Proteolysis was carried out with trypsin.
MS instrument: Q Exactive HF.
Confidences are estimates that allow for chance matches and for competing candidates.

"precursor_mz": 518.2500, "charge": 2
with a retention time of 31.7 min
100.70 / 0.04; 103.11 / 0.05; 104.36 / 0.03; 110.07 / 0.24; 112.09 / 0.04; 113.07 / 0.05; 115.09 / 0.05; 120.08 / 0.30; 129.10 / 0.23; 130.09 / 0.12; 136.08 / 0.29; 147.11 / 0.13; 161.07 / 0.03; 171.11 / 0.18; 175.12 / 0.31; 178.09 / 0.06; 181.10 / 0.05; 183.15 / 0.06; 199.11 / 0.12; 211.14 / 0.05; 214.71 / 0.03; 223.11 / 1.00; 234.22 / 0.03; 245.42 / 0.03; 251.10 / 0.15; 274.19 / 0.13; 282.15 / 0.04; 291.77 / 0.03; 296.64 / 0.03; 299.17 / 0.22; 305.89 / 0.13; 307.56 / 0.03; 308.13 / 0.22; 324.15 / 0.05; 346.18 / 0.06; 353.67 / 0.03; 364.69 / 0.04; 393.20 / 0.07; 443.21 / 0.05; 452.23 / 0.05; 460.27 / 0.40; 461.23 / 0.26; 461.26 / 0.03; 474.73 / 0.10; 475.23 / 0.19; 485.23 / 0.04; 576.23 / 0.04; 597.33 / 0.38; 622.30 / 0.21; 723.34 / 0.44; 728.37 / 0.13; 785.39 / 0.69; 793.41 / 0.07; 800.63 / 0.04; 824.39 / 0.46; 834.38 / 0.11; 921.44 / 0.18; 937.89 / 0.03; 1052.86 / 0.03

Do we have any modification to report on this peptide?
Negative.

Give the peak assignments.
175.12 [y1+] | 274.19 [y2+] | 460.27 [y3+] | 597.33 [y4+] | 299.17 [y4++] | 728.37 [y5+] | 364.69 [y5++] | 785.39 [y6+] | 393.20 [y6++] | 474.73 [y7++] | 251.10 [b2+] | 308.13 [b3+] | 576.23 [b5+] | 223.11 [a2+] | 324.15 [internal HW] | 110.07 [imm(H)] | 112.09 [imm(R-NH3)] | 136.08 [imm(Y)]

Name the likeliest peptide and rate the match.
1. SYGMHWVR, probability 0.99

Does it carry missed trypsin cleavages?
No, none.

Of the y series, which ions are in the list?
y1, y2, y3, y4, y5, y6 and y7.